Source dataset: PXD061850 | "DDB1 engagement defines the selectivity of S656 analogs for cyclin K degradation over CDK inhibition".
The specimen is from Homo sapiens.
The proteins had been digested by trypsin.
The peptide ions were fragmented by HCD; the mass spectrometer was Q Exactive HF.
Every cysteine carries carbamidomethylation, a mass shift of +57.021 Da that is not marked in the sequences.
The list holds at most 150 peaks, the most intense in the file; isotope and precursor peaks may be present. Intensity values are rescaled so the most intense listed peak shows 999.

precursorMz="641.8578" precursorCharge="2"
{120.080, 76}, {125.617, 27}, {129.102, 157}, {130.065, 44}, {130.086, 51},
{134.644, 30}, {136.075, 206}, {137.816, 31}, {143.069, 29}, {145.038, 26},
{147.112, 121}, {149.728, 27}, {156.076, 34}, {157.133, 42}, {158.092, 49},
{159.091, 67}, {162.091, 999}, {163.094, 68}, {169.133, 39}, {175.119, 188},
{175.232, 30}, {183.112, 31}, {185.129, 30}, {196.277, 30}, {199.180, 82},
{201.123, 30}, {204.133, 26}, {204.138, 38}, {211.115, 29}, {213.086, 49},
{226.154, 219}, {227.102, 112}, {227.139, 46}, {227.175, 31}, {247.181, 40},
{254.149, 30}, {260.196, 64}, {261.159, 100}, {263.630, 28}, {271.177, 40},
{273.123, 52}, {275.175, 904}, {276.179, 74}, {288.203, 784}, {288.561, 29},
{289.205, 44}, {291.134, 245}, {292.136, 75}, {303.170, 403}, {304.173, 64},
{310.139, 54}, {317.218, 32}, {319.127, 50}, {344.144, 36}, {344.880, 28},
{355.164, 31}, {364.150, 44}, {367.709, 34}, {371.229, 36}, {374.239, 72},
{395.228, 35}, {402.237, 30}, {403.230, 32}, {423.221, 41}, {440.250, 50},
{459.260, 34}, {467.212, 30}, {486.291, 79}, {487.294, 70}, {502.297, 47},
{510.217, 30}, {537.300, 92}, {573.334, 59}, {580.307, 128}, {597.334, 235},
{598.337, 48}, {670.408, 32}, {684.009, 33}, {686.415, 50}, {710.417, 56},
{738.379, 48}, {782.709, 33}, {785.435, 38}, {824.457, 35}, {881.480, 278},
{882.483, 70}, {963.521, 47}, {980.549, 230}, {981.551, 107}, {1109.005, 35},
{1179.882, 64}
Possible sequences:
1. [Delta:H(2)C(2)]-IYVGNLPPDIR	very likely, 85%
Precursor error: -5.5 ppm; Explained intensity: 50%; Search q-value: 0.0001; From protein: Serine/arginine-rich splicing factor 1 (SRSF1, Q07955); Position in protein: 18-28; Species: Homo sapiens; Residues the ladder does not order: I1-Y2
Assignments:
y1 175.119
y2 288.203
y3 403.230
y5 597.334
y6 710.417
y7 824.457
y8 881.480
y9 980.549
b2 303.170
b3 402.237
b4 459.260
y1-17 158.092
y2-17 271.177
y5-17 580.307
y9-17 963.521
a2 275.175
a3 374.239
internal PD 213.086
internal PPD 310.139
internal LPPD 423.221
imm Y 136.075
a2 isotope 276.179
y2 isotope 289.205
b2 isotope 304.173
y5 isotope 598.337
y8 isotope 882.483
y9 isotope 981.551